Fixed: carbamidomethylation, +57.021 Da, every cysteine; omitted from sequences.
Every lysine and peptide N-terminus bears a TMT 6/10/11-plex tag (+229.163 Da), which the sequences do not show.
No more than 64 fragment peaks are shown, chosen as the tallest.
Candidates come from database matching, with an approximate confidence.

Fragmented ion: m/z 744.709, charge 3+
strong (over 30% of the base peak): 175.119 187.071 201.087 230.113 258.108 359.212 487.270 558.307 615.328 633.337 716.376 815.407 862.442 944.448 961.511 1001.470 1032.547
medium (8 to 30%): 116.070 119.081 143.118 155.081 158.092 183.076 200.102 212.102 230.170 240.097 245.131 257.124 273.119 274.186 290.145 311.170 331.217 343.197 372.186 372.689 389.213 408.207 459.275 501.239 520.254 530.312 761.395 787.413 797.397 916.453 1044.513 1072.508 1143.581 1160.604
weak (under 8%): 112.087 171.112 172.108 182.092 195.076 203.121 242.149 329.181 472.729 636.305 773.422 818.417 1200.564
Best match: EQAGEAEGAQAVTQLMVDR
Conf.: very strong
Mods: only the fixed ones | Calculated mass: 2231.1055 Da | Intensity explained: 89% | Cleavages seen: 17 of 18 | From protein: AP-3 complex subunit delta-1 (AP3D1, O14617) | Species: Homo sapiens | Observed mass: 2231.105 Da | Order not fixed by the main ion series: E5-A6
Peak assignments: 112.087 = imm. R-NH3 | 143.118 = AV-CO internal | 158.092 = y1-NH3 | 171.112 = AV internal | 172.108 = QA-CO internal | 175.119 = y1 | 183.076 = EA-H2O internal | 187.071 = GE internal | 200.102 = QA internal | 201.087 = EA internal | 212.102 = TQ-H2O internal | 230.113 = TQ internal | 230.170 = whole tag | 240.097 = AGE-H2O internal | 242.149 = QL internal | 245.131 = LM internal | 257.124 = QAG internal | 258.108 = AGE internal | 273.119 = y2-NH3 | 290.145 = y2 | 311.170 = VTQ-H2O internal | 329.181 = VTQ internal | 331.217 = a1 | 343.197 = TQL internal | 359.212 = b1 | 372.186 = y3-NH3 | 372.689 = y6-NH3(2+) | 389.213 = y3 | 459.275 = a2 | 487.270 = b2 | 520.254 = y4 | 530.312 = a3 | 558.307 = b3 | 615.328 = b4 | 633.337 = y5 | 761.395 = y6 | 787.413 = a6 | 797.397 = b6-H2O | 815.407 = b6 | 862.442 = y7 | 916.453 = a7 | 944.448 = b7 | 961.511 = y8 | 1001.470 = b8 | 1032.547 = y9 | 1044.513 = a9 | 1072.508 = b9 | 1143.581 = y10-NH3 | 1160.604 = y10 | 1200.564 = b10

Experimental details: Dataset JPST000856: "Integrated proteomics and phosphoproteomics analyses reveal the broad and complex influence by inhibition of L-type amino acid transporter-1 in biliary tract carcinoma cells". Source organism: Homo sapiens. Sample conditions: strain: KKU-100; material: biliary tract cancer cells; extract: whole proteome. The protease used was trypsin. The instrument in this experiment was Q Exactive.